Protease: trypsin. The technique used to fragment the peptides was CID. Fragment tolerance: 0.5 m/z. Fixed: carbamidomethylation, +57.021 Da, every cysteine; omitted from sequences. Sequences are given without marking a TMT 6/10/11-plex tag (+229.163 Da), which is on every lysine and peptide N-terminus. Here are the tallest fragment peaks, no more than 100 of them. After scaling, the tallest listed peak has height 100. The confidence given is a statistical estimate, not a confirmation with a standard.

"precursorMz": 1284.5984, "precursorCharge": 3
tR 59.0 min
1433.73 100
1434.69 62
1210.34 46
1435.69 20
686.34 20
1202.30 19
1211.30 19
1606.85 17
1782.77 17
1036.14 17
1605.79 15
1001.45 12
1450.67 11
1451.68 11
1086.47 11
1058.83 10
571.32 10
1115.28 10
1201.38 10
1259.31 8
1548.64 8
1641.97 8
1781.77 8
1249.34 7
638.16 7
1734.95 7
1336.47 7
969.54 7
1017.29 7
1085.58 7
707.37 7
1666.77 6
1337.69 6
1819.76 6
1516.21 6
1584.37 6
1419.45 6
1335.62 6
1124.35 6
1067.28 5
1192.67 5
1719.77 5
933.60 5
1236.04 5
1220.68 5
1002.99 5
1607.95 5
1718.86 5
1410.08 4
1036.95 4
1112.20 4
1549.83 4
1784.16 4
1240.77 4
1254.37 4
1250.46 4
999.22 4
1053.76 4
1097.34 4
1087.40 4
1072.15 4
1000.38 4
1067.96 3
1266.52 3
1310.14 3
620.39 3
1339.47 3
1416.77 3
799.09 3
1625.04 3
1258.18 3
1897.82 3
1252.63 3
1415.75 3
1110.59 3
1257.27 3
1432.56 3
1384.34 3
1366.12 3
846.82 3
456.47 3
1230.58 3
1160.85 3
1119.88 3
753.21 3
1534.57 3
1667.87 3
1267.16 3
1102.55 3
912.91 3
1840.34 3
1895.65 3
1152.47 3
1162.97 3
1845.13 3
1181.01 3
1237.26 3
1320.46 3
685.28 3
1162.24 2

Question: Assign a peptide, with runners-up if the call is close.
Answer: LLDDISNGYDDSEDGGHTLGDPSYSYETTEK [high]

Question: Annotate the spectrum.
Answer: 571.32 is b3; 686.34 is b4; 707.37 is y4; 1036.14 is y17^2+; 1058.83 is b18-18^2+ or b18-17^2+; 1086.47 is y7; 1087.40 is y7 iso1; 1115.28 is b19-18^2+ or b19-17^2+; 1152.47 is b20^2+; 1201.38 is y20^2+ or b21-18^2+; 1210.34 is b21^2+; 1220.68 is b9; 1259.31 is y21^2+; 1335.62 is b10; 1433.73 is y10; 1434.69 is y10 iso1; 1450.67 is b11; 1451.68 is b11 iso1; 1548.64 is y11; 1549.83 is y11 iso1; 1605.79 is y12; 1606.85 is y12 iso1; 1666.77 is b13; 1667.87 is b13 iso1; 1718.86 is y13; 1719.77 is y13 iso1; 1781.77 is b14; 1819.76 is y14

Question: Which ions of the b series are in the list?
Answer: b3, b4, b9, b10, b11, b13, b14, b20 and b21.